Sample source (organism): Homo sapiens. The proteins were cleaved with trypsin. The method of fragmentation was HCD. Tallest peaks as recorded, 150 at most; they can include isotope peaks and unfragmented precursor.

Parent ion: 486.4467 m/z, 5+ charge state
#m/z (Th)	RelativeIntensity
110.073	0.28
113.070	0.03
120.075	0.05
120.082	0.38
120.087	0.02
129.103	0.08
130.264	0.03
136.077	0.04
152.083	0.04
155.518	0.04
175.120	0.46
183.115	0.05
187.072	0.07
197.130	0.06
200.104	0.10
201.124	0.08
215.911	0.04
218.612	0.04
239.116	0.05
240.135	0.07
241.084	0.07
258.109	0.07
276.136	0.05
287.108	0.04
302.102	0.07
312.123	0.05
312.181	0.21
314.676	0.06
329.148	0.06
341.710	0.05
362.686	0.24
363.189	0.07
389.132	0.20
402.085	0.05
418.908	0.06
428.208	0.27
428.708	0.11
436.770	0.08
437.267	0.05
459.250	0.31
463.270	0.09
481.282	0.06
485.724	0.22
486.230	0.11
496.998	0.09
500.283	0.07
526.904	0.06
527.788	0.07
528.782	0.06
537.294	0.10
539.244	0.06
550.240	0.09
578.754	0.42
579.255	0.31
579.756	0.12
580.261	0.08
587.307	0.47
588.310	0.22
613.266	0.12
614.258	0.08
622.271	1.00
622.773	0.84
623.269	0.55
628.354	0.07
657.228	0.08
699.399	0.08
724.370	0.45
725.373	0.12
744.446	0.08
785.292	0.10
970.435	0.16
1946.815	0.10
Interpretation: QKIFQVAQELSGEDMHQFHR
Match confidence: 99%
PTMs: none; Molecular formula: C106H162N32O32S; Monoisotopic mass: 2427.1754 Da; Precursor mass error: +8.9 ppm; Backbone bonds with an ion: 11 of 19; Protein: Translin-associated protein X (TSNAX, Q99598); Order not fixed by the main ion series: Q1-V6, A7-L10
Fragment ions: imm H (110.073), imm F (120.082), y1 (175.120), LS-H2O internal (183.115), GE internal (187.072), AQ internal (200.104), LS internal (201.124), b2-NH3 (240.135), QE internal (258.109), FQ internal (276.136), GED internal (302.102), y2 (312.181), b5-NH3²⁺ (314.676), AQE internal (329.148), y5²⁺ (362.686), y5²⁺+i (363.189), SGED internal (389.132), y6²⁺ (428.208), y6²⁺+i (428.708), y3 (459.250), b8-H2O²⁺ (463.270), b4-NH3 (500.283), b9-H2O²⁺ (527.788), y8²⁺ (550.240), y9²⁺ (578.754), y9²⁺+i (579.255), y9²⁺+2i (579.756), y9²⁺+3i (580.261), y4 (587.307), y4+i (588.310), y10-H2O²⁺ (613.266), y10²⁺ (622.271), y10²⁺+i (622.773), y10²⁺+2i (623.269), b5-NH3 (628.354), y5 (724.370), y5+i (725.373), b6 (744.446), y7 (970.435)